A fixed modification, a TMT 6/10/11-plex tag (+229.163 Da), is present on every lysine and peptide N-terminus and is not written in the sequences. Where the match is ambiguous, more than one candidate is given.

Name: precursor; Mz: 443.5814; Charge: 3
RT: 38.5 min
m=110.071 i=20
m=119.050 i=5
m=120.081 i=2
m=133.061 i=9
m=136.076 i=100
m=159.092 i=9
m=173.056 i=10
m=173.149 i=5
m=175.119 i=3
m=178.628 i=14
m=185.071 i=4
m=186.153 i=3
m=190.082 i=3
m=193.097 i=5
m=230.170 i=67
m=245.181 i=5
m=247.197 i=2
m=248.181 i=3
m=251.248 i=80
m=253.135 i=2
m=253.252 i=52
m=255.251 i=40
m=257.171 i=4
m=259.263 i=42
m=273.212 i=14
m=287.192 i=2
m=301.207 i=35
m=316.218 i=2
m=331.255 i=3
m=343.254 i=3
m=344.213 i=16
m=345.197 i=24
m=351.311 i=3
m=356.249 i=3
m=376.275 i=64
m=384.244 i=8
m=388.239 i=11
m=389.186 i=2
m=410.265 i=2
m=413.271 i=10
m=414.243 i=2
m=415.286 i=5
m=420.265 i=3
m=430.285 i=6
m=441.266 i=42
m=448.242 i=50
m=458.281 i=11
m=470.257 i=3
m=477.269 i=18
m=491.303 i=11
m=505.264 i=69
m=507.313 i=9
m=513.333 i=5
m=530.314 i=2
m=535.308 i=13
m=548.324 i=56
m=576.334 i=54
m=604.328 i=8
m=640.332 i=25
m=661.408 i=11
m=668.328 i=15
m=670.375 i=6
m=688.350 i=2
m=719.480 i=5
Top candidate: AM[+15.9949]GYLGDK - 0.99
Elemental formula: C53[13C]8H99N11[15N]2O17S
Monoisotopic mass: 1327.7212 Da
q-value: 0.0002
Species: Pisum sativum
Observed mass: 1327.722 Da
Stretches of unproven order: none
Assigned peaks:
m=110.071 i=20 (none)
m=119.050 i=5 (none)
m=120.081 i=2 (none)
m=133.061 i=9 (none)
m=136.076 i=100 (imm. Y)
m=159.092 i=9 (none)
m=173.056 i=10 (none)
m=173.149 i=5 (none)
m=175.119 i=3 (none)
m=178.628 i=14 (none)
m=185.071 i=4 (none)
m=186.153 i=3 (none)
m=190.082 i=3 (none)
m=193.097 i=5 (none)
m=230.170 i=67 (tag ion)
m=245.181 i=5 (none)
m=247.197 i=2 (none)
m=248.181 i=3 (none)
m=251.248 i=80 (none)
m=253.135 i=2 (none)
m=253.252 i=52 (none)
m=255.251 i=40 (none)
m=257.171 i=4 (none)
m=259.263 i=42 (none)
m=273.212 i=14 (a1)
m=287.192 i=2 (none)
m=301.207 i=35 (b1)
m=316.218 i=2 (none)
m=331.255 i=3 (none)
m=343.254 i=3 (none)
m=344.213 i=16 (none)
m=345.197 i=24 (none)
m=351.311 i=3 (none)
m=356.249 i=3 (none)
m=376.275 i=64 (y1)
m=384.244 i=8 (b2-CH4SO)
m=388.239 i=11 (none)
m=389.186 i=2 (none)
m=410.265 i=2 (none)
m=413.271 i=10 (none)
m=414.243 i=2 (none)
m=415.286 i=5 (none)
m=420.265 i=3 (none)
m=430.285 i=6 (none)
m=441.266 i=42 (b3-CH4SO)
m=448.242 i=50 (b2)
m=458.281 i=11 (none)
m=470.257 i=3 (none)
m=477.269 i=18 (a3)
m=491.303 i=11 (y2)
m=505.264 i=69 (b3)
m=507.313 i=9 (none)
m=513.333 i=5 (none)
m=530.314 i=2 (y3-H2O)
m=535.308 i=13 (none)
m=548.324 i=56 (y3)
m=576.334 i=54 (none)
m=604.328 i=8 (b4-CH4SO)
m=640.332 i=25 (a4)
m=661.408 i=11 (y4)
m=668.328 i=15 (b4)
m=670.375 i=6 (none)
m=688.350 i=2 (none)
m=719.480 i=5 (none)

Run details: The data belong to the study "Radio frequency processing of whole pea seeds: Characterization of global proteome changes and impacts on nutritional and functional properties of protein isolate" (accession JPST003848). Source organism: Lathyrus oleraceus subsp. oleraceus. Yellow pea seeds were treated with radio frequency processing and the protein isolate was analysed by TMT-labelled global proteomics. Runs are fractions of two TMT plexes; the mixed conditions are labelled within each run. Digest: trypsin. The mass spectrometer used for acquisition was Q Exactive.